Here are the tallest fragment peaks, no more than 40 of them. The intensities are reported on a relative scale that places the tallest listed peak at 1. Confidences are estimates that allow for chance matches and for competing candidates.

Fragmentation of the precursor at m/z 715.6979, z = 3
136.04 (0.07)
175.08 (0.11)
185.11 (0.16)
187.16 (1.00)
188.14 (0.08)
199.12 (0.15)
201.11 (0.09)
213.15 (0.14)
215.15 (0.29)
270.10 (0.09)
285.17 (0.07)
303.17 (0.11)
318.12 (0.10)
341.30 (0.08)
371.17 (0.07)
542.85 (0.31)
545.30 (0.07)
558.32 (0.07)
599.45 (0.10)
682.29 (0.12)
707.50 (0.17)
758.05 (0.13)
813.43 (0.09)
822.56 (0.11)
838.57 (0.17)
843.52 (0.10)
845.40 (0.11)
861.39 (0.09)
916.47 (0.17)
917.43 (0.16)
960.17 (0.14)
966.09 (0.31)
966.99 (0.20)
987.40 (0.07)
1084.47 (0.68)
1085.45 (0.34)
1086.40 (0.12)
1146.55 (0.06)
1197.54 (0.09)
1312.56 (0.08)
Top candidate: TISSLETTDLPAAYHIEQR (confidence 99%)
Molecular formula: C93H149N25O33 | Matched intensity: 70% | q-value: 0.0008 | Observed mass: 2144.072 Da | Specificity: one end was not made by the enzyme | Residues the ladder does not order: T1-I2, S3-L5, I16-E17
Fragment matches:
175.08 y1
303.17 y2
545.30 y4
682.29 y5
845.40 y6
916.47 y7
987.40 y8
1084.47 y9
542.85 y9²⁺
1197.54 y10
599.45 y10²⁺
1312.56 y11
707.50 y12²⁺
758.05 y13²⁺
822.56 y14²⁺
966.09 y17²⁺
215.15 b2
285.17 y2-H2O
813.43 y14-H2O²⁺
371.17 b4-H2O
187.16 a2
136.04 imm. Y
1085.45 y9 M+1

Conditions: Digestion: trypsin. Mass spectrometer: Orbitrap Fusion. Fragmentation method: HCD. Fragment m/z values are accurate only to about 0.5.